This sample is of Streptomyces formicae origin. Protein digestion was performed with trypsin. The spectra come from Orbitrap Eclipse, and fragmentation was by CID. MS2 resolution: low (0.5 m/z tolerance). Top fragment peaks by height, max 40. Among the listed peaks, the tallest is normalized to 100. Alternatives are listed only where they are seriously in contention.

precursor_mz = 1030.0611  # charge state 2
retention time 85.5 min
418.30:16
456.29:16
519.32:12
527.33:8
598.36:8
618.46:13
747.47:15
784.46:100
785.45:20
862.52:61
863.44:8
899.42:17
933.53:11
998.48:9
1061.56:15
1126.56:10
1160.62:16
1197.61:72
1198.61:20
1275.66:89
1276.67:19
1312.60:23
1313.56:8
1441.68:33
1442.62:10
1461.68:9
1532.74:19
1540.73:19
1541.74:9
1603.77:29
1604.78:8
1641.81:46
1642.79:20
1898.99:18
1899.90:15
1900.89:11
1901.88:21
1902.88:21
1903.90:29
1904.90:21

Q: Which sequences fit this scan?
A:
1) (tmtpro)-LTVEDAQVDWAAPALR (confidence 0.99)

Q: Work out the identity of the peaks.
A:
456.29,y4
527.33,y5
598.36,y6
784.46,y7
899.42,y8
998.48,y9
1126.56,y10
1197.61,y11
1312.60,y12
1441.68,y13
1540.73,y14
1641.81,y15
418.30,b1
519.32,b2
618.46,b3
747.47,b4
862.52,b5
933.53,b6
1061.56,b7
1160.62,b8
1275.66,b9
1461.68,b10
1532.74,b11
1603.77,b12
785.45,y7 isotope
863.44,b5 isotope
1198.61,y11 isotope
1276.67,b9 isotope
1313.56,y12 isotope
1442.62,y13 isotope
1541.74,y14 isotope
1604.78,b12 isotope
1642.79,y15 isotope

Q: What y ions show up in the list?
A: y4, y5, y6, y7, y8, y9, y10, y11, y12, y13, y14 and y15.

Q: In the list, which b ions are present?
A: b1, b2, b3, b4, b5, b6, b7, b8, b9, b10, b11 and b12.

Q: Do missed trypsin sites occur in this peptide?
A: No missed sites.

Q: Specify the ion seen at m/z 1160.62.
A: m/z: 1160.62 | Ion: b8 | Description: the first 8 residues (LTVEDAQV), charge 1+